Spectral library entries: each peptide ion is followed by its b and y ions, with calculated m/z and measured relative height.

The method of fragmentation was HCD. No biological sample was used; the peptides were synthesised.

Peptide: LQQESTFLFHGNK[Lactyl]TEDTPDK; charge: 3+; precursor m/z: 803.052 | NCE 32
147.113 | 90 = y1+
180.100 | 2 = y3++
242.150 | 100 = b2+
262.140 | 8 = y2+
288.137 | 9 = y5++
359.193 | 77 = y3+
586.283 | 42 = b5+
657.302 | 40 = y11++
704.310 | 39 = y6+
730.836 | 12 = y12++
787.378 | 29 = y13++
805.357 | 23 = y7+
834.399 | 8 = b7+
860.912 | 12 = y14++
911.436 | 2 = y15++
954.952 | 40 = y16++
974.458 | 8 = b16++
1005.474 | 2 = y8+
1019.474 | 10 = y17++
1024.982 | 15 = b17++
1073.508 | 3 = b18++
1083.503 | 75 = y18++
1119.516 | 7 = y9+
1176.538 | 22 = y10+
1231.611 | 2 = b10+
1313.597 | 28 = y11+
1460.665 | 13 = y12+

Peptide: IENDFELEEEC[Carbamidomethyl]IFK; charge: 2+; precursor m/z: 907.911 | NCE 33
147.113 | 56 = y1+
243.134 | 41 = b2+
294.181 | 25 = y2+
357.177 | 100 = b3+
472.204 | 33 = b4+
619.272 | 50 = b5+
748.315 | 26 = b6+
990.441 | 89 = b8+

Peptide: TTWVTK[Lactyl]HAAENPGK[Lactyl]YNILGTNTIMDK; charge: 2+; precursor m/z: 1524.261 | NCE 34
262.140 | 24 = y2+
389.182 | 22 = b3+
393.180 | 49 = y3+
488.250 | 19 = b4+
506.264 | 22 = y4+
607.312 | 26 = y5+
721.355 | 43 = y6+
789.414 | 18 = b6+
822.403 | 20 = y7+
879.424 | 100 = y8+
926.473 | 48 = b7+
992.508 | 63 = y9+
997.510 | 69 = b8+
1068.547 | 42 = b9+
1105.592 | 18 = y10+
1197.590 | 59 = b10+
1219.635 | 19 = y11+
1311.633 | 67 = b11+
1382.698 | 24 = y12+
1736.889 | 30 = y15+

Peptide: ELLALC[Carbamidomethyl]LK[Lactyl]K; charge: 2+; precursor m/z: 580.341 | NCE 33
147.113 | 48 = y1+
243.134 | 100 = b2+
347.229 | 75 = y2+
356.218 | 15 = b3+
427.255 | 11 = b4+
460.313 | 46 = y3+

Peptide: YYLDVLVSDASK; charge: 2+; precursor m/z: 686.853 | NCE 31
147.113 | 46 = y1+
234.145 | 20 = y2+
305.182 | 16 = y3+
327.134 | 100 = b2+
420.209 | 11 = y4+
507.241 | 64 = y5+
555.245 | 14 = b4+
606.309 | 53 = y6+
719.393 | 57 = y7+
767.397 | 1 = b6+
818.462 | 25 = y8+
933.489 | 68 = y9+
953.498 | 1 = b8+
1046.573 | 76 = y10+
1068.525 | 5 = b9+
1209.636 | 12 = y11+
1226.594 | 1 = b11+

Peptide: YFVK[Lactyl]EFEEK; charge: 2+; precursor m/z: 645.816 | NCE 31
147.113 | 60 = y1+
276.155 | 25 = y2+
311.139 | 100 = b2+
405.198 | 19 = y3+
410.207 | 7 = b3+
441.216 | 3 = y6++
490.750 | 14 = y7++
552.266 | 36 = y4+
564.285 | 4 = y8++
572.763 | 2 = b8++
681.309 | 45 = y5+
739.366 | 3 = b5+
881.425 | 98 = y6+
980.494 | 90 = y7+
1127.562 | 24 = y8+